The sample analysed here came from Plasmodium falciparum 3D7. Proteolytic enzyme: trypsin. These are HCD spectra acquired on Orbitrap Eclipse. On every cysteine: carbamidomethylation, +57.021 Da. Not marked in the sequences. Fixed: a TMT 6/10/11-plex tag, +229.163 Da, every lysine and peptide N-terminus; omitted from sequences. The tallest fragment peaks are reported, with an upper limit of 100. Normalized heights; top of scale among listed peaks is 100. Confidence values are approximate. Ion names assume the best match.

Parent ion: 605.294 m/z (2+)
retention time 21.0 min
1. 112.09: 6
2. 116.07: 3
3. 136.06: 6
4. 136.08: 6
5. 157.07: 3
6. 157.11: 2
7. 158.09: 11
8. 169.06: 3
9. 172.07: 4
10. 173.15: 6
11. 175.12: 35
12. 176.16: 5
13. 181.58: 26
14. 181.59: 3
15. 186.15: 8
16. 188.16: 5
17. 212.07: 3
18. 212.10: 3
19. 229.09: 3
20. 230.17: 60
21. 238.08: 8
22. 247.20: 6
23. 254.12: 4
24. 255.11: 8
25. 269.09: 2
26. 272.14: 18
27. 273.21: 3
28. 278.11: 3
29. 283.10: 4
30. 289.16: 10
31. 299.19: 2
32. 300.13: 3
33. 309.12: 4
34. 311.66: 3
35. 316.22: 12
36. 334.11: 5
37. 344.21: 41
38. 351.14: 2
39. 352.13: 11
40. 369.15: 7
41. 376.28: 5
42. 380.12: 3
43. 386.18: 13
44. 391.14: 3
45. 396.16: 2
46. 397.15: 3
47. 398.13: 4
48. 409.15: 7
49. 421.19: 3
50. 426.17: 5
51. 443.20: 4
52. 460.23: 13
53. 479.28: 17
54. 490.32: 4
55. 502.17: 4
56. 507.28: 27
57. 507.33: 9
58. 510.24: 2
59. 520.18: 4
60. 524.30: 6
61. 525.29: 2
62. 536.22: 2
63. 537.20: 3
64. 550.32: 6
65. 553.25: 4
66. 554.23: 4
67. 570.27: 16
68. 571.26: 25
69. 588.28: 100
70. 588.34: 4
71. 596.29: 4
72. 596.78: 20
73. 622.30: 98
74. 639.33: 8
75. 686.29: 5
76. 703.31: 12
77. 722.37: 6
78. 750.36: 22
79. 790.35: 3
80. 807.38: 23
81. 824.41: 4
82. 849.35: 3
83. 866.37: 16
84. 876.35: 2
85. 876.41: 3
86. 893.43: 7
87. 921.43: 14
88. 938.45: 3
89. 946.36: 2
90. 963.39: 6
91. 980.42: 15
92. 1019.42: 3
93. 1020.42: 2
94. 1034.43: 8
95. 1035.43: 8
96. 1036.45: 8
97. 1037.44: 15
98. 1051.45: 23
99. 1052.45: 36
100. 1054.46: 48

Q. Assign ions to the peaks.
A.
y1: 175.12
y2: 289.16
y4: 460.23
y5: 588.28
y6: 703.31
y7: 866.37
b1: 344.21
b2: 507.28
b3: 622.30
b4: 750.36
b5: 807.38
b6: 921.43
y1-18: 157.11
y1-17: 158.09
y2-17: 272.14
y3-17: 386.18
y4-17: 443.20
y5-17: 571.26
y6-17: 686.29
y7-17: 849.35
b5-17: 790.35
a1: 316.22
a2: 479.28
a4: 722.37
a6: 893.43
prec-18^2: 596.29
prec-17^2: 596.78
internal GN: 172.07
internal NN: 229.09
internal QGN: 300.13
imm(R-17): 112.09
imm(Y): 136.08
intact tag: 230.17

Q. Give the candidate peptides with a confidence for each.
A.
#1 NYDQGNNR: 99%

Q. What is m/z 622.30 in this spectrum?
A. At m/z 622.30: b3, corresponding to the first 3 residues (NYD), charge 1+.

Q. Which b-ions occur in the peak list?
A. b1, b2, b3, b4, b5 and b6.

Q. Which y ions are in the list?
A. y1, y2, y4, y5, y6 and y7.

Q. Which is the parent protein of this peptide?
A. Arabinogalactan protein (PF3D7_1368900, A0A5K1K9A4), residues 322 to 329.